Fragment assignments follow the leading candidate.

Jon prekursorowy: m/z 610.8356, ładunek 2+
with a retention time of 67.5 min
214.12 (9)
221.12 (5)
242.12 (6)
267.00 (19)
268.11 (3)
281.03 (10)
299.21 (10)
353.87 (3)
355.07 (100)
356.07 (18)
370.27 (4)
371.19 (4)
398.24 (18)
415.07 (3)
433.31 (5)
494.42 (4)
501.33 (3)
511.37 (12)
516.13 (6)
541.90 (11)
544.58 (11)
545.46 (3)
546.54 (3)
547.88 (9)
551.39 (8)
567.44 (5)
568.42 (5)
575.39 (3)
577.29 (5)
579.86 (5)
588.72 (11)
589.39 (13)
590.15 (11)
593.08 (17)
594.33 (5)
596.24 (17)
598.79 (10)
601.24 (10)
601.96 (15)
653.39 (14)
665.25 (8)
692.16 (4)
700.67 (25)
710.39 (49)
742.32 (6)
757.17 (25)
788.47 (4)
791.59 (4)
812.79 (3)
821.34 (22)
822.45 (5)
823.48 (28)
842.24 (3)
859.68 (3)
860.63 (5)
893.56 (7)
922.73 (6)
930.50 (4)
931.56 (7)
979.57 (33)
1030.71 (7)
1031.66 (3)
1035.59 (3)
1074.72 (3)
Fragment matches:
433.31  y5
596.24  y6 +Y
653.39  y7 +G
710.39  y8 +G
823.48  y9 +L
979.57  y11 +GV
242.12  b2 +[+57.0215]-AI
299.21  b3 +G
398.24  b4 +V
511.37  b5 +L
568.42  b6 +G
788.47  b8 +GY
930.50  b10 +AA
214.12  a2
370.27  a4
601.96  parent-18^2
Ranking:
#1 [+57.0215]-AIGVLGGYAAGSK	leaning

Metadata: The sample was prepared from Bacillus subtilis subsp. subtilis str. 168. Sample details: strain: 168 trp+; material: cells; extract: Lys-C digest; method: LTQ Orbitrap Elite, CID. Spectra were acquired by CID fragmentation. Fragments were measured at unit resolution, so match them within 0.5 m/z.